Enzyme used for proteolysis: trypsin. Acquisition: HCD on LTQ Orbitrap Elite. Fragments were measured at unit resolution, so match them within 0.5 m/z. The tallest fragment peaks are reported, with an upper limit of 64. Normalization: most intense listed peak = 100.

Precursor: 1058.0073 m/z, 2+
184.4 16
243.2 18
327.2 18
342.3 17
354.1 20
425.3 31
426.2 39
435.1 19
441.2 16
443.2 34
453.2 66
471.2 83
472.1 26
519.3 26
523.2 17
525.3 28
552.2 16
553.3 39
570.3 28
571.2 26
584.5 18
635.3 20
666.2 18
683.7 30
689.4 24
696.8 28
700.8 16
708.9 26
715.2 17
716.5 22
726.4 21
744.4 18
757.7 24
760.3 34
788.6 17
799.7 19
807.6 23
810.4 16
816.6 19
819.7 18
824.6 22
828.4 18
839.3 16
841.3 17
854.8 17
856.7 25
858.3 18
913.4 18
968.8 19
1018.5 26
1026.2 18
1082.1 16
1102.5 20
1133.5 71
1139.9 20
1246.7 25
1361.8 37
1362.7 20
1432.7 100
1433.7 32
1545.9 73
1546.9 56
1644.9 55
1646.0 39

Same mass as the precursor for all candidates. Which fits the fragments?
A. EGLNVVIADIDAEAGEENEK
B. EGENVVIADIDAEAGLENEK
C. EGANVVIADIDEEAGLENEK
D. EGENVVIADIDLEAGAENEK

EGANVVIADIDEEAGLENEK, option C. In terms of matched b and y ions, the counts are 2 for A, 4 for B, 14 for C and 2 for D.

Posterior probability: 0.99
Explained peaks:
519.3 → y4
689.4 → y6
760.3 → y7
1018.5 → y9
1133.5 → y10
1246.7 → y11
1361.8 → y12
1432.7 → y13
1545.9 → y14
1644.9 → y15
471.2 → b5
570.3 → b6
683.7 → b7
354.1 → b4-H2O
453.2 → b5-H2O
552.2 → b6-H2O
553.3 → b6-NH3
443.2 → a5
726.4 → a8
472.1 → b5 isotope
1362.7 → y12 isotope
1433.7 → y13 isotope
1546.9 → y14 isotope
1646.0 → y15 isotope